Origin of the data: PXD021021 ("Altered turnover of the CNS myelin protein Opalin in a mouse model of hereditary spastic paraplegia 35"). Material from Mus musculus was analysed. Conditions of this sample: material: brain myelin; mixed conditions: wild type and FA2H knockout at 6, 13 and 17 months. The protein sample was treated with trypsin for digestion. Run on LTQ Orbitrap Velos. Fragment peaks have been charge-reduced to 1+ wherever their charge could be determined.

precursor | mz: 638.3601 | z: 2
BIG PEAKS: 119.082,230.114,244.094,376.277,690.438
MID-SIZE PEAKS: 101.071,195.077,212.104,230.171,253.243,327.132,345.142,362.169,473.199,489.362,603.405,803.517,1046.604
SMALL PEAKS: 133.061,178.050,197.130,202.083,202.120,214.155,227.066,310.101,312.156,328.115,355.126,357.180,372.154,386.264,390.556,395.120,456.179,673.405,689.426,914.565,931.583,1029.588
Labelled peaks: 376.28 [y1], 489.36 [y2], 603.41 [y3], 690.44 [y4], 803.52 [y5], 931.58 [y6], 1046.60 [y7], 230.11 [b2], 345.14 [b3], 473.20 [b4], 673.41 [y4-NH3], 1029.59 [y7-NH3], 212.10 [b2-H2O], 327.13 [b3-H2O], 328.12 [b3-NH3], 456.18 [b4-NH3], 202.12 [a2], 202.08 [SN internal], 244.09 [QD internal], 357.18 [DQI internal], 372.15 [QDQ internal], 101.07 [Q immonium], 230.17 [intact tag]
Best candidate: TQDQISNIK[TMT6plex], probability 0.99
Calculated monoisotopic mass: 1274.7033 Da; Error: +1.8 ppm; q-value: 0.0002; Neutral mass: 1274.706 Da; Order not fixed by the main ion series: T1-Q2